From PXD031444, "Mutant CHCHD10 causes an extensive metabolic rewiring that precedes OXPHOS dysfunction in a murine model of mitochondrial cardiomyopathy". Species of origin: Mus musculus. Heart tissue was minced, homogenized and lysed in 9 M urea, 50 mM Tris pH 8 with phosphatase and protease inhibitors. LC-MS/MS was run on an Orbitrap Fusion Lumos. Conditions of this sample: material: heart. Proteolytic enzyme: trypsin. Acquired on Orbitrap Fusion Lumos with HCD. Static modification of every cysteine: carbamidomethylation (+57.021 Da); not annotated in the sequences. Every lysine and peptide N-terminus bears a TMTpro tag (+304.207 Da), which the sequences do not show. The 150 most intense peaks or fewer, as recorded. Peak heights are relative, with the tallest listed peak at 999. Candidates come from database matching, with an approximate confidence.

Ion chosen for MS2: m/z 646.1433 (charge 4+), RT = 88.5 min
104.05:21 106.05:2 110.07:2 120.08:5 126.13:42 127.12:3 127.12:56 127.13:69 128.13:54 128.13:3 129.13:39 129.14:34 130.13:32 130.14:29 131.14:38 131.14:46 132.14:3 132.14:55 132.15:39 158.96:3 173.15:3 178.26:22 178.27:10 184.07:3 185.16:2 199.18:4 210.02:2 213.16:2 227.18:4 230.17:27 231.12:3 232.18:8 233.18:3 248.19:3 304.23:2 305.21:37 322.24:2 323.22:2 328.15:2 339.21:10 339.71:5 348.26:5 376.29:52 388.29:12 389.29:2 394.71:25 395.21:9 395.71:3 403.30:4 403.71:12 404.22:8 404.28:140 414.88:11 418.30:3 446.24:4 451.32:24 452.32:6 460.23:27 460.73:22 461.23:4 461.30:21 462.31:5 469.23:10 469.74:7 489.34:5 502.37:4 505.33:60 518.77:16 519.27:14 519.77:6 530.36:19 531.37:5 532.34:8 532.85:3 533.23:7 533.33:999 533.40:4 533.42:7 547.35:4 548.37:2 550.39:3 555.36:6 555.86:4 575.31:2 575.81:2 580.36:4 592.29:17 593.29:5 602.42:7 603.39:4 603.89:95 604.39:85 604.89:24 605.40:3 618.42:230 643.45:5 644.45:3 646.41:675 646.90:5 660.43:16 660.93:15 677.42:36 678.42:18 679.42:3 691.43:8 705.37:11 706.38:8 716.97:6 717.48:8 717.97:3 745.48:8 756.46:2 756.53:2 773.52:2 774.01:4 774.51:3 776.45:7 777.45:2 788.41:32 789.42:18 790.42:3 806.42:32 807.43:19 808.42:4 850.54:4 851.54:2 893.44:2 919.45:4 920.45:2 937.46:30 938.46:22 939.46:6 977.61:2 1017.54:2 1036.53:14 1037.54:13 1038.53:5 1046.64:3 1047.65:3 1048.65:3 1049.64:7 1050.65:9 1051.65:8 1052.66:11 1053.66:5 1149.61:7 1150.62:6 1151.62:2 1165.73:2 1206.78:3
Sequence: GDDITMVLILPKPEK
Probability correct: 0.99
Modified residues: only the fixed ones
Theoretical neutral mass: 2580.5382 Da
Matched intensity: 31%
Bonds covered: 12 of 14
Source protein: Antithrombin-III (Serpinc1, P32261)
Residues: 309-323
Taxon: Mus musculus
Observed mass: 2580.544 Da
Residues the ladder does not order: G1-D3
Peaks accounted for: y1+ 451.32; y2+ 580.36; y3+ 677.42; y3++ 339.21; y4++ 555.36; y5+ 1206.78; y5++ 603.89; y6++ 660.43; y7++ 716.97; y8++ 773.52; b3+ 592.29; b4+ 705.37; b5+ 806.42; b6+ 937.46; b7+ 1036.53; b8+ 1149.61; b5-H2O+ 788.41; b6-H2O+ 919.45; imm(M) 104.05; intact tag 305.21; reporter ion 126.13; reporter ion 127.12; reporter ion 127.12; reporter ion 127.13; reporter ion 128.13; reporter ion 128.13; reporter ion 129.13; reporter ion 129.14; reporter ion 130.13; reporter ion 130.14; reporter ion 131.14; reporter ion 131.14; reporter ion 132.14; reporter ion 132.14; reporter ion 132.15; y3++ isotope 339.71; y1+ isotope 452.32; y4++ isotope 555.86; b3+ isotope 593.29; y5++ isotope 604.39; y5++ 2nd isotope 604.89; y5++ 3rd isotope 605.40; y6++ isotope 660.93; y3+ isotope 678.42; y3+ 2nd isotope 679.42; b4+ isotope 706.38; y7++ isotope 717.48; b5-H2O+ isotope 789.42; b5-H2O+ 2nd isotope 790.42; b5+ isotope 807.43; b5+ 2nd isotope 808.42; b6-H2O+ isotope 920.45; b6+ isotope 938.46; b6+ 2nd isotope 939.46; b7+ isotope 1037.54; b7+ 2nd isotope 1038.53; b8+ isotope 1150.62; b8+ 2nd isotope 1151.62